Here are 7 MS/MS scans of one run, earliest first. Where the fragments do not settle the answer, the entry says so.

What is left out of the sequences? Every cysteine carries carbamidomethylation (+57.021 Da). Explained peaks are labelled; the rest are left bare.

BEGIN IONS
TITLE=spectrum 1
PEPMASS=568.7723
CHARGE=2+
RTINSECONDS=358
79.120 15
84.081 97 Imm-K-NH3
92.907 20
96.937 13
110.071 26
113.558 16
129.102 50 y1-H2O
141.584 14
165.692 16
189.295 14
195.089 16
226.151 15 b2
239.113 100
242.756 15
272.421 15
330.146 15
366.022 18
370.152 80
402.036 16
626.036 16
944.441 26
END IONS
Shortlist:
* KPEACLSM(ox)GK (60%)
* another sequence or form (40%)
Neutral mass: 1135.530 Da

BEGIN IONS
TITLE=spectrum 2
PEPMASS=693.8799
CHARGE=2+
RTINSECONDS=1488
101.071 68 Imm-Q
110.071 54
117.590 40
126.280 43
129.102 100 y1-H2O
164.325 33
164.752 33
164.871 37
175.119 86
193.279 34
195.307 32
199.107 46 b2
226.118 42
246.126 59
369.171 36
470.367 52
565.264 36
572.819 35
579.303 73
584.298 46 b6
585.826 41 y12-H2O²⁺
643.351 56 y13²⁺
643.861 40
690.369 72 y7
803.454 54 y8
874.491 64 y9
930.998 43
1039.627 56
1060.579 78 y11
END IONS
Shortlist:
* TPQSVAIKEAASGK (90%)
Modified residues: none
Calculated mass: 1385.7514 Da
Error: -4.5 ppm
From protein: Uncharacterized protein (NITMOv2_2235, A0A0K2GCG4)
Neutral mass: 1385.745 Da
Residues whose order the peaks leave open: S4-V5, K8-K14

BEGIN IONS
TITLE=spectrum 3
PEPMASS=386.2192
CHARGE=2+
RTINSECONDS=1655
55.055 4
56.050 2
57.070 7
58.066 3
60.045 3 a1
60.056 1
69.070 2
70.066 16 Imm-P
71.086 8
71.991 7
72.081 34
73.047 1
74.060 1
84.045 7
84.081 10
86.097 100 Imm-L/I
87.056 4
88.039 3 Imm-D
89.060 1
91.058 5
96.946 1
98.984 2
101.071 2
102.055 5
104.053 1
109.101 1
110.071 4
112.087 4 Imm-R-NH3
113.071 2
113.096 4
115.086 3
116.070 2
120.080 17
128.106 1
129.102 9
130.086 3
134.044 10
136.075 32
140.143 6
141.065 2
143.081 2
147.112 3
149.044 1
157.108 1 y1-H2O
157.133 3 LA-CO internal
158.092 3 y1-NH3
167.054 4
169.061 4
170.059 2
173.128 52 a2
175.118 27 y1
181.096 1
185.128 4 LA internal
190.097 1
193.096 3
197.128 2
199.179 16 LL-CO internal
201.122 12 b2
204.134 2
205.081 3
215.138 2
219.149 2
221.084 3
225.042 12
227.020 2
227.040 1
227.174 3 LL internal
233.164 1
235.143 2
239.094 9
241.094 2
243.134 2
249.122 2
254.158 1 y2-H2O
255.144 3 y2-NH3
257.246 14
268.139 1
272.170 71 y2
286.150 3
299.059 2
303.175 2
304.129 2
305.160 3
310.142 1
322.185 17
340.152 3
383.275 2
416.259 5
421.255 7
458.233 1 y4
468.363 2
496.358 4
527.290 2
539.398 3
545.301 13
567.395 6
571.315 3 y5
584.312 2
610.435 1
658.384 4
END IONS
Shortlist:
* SLLADPR (40%)
* another sequence or form (60%)
Neutral mass: 770.424 Da

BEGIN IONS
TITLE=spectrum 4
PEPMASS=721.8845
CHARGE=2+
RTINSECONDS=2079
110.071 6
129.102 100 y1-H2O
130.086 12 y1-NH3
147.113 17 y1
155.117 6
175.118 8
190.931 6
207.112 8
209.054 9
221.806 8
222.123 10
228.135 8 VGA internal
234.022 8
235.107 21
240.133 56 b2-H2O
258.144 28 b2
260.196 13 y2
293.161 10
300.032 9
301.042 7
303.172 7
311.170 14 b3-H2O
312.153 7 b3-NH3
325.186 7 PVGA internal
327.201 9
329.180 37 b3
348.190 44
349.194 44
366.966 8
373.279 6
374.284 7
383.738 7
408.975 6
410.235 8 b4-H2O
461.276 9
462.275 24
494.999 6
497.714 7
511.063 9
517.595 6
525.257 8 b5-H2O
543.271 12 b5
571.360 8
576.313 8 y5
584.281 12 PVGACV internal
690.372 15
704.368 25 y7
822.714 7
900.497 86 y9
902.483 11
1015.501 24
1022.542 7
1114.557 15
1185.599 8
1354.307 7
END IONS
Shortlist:
* EKAVDPVGACVGIK (99%)
Modified residues: only the fixed ones
Calculated mass: 1441.7599 Da
Error: -3.8 ppm
From protein: Transcription termination/antitermination protein NusA (nusA, A0A0K2GIS2)
Neutral mass: 1441.754 Da
Residues whose order the peaks leave open: E1-K2, V4-D5, P6-V7, G8-A9, C10-G12

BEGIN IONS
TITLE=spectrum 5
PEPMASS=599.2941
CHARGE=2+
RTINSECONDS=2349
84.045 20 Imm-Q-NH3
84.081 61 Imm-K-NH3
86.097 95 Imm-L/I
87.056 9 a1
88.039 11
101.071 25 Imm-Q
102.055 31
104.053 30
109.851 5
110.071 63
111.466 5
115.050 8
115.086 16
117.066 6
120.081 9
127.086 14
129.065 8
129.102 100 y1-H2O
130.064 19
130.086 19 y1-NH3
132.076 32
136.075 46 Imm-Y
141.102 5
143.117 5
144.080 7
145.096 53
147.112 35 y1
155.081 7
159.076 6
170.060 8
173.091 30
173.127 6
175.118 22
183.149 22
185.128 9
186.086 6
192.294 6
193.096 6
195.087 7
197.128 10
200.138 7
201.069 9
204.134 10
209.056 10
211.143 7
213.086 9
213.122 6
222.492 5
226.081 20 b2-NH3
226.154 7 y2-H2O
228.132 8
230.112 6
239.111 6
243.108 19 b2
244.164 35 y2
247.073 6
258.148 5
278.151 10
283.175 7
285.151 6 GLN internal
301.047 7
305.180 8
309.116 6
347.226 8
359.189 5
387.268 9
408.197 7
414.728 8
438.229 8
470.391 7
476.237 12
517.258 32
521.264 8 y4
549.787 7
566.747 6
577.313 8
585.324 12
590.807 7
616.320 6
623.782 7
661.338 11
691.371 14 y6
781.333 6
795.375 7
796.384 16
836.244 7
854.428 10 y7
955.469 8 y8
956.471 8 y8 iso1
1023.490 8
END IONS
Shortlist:
* NQTYGLNYPK (85%)
* another sequence or form (15%)
Modified residues: none
Calculated mass: 1196.5826 Da
Error: -7.5 ppm
From protein: Putative General secretion pathway protein D (NITMOv2_3369, A0A0K2GFN2)
Neutral mass: 1196.574 Da
Residues whose order the peaks leave open: N1-Q2, G5-L6, N7-Y8

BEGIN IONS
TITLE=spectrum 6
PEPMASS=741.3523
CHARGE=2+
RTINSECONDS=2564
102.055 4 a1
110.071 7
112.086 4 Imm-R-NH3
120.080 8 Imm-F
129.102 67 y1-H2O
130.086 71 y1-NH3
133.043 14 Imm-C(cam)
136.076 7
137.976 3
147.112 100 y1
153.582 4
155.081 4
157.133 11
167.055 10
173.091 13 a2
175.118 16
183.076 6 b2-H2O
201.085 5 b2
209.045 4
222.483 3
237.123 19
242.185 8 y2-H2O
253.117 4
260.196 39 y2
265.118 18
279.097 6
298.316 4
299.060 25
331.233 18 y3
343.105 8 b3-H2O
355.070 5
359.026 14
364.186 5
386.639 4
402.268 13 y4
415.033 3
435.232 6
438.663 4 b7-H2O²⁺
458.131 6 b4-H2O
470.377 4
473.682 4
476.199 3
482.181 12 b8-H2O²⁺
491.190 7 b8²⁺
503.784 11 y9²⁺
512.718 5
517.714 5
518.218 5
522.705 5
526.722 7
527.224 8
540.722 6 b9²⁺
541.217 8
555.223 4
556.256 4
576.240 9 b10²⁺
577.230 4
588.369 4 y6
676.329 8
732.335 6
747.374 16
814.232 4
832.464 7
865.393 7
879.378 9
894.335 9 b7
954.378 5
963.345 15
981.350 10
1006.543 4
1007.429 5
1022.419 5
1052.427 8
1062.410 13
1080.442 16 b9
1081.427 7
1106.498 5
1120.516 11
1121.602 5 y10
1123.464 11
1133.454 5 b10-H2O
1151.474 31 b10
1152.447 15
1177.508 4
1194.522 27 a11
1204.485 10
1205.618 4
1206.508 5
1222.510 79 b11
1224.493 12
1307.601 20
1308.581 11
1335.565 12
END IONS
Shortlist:
* EACDFRDSVAAIK (99%)
Modified residues: only the fixed ones
Calculated mass: 1480.6980 Da
Error: -5.4 ppm
From protein: thioredoxin-dependent peroxiredoxin (bcp, A0A0K2GAH9)
Neutral mass: 1480.690 Da
Residues whose order the peaks leave open: E1-A2, F5-D7

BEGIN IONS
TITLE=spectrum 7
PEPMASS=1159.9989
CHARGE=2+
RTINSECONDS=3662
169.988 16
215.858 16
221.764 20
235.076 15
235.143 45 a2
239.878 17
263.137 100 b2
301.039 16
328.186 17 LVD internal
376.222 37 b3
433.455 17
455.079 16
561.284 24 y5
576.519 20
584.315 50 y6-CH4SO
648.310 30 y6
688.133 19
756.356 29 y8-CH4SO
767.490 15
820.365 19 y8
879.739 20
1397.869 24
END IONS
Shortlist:
* YVLVDGQGNYGSMDGDSPAAM(ox)R (60%)
* another sequence or form (40%)
Neutral mass: 2317.983 Da

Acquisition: Sample source (organism): Nitrospira moscoviensis. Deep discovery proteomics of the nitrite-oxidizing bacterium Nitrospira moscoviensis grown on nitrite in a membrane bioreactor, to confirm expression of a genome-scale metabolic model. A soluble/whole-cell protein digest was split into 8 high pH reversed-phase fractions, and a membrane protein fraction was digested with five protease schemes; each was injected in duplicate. Sample conditions: run type: fraction series; strain: M-1; genome: NZ_CP011801.1; material: cells; medium: NOB mineral salts medium with nitrite; setting: membrane bioreactor, steady state; extract: soluble protein fraction, high pH reversed-phase fractionated; fraction: high pH fraction 3. Cleavage enzyme: trypsin. Instrument used: Q Exactive.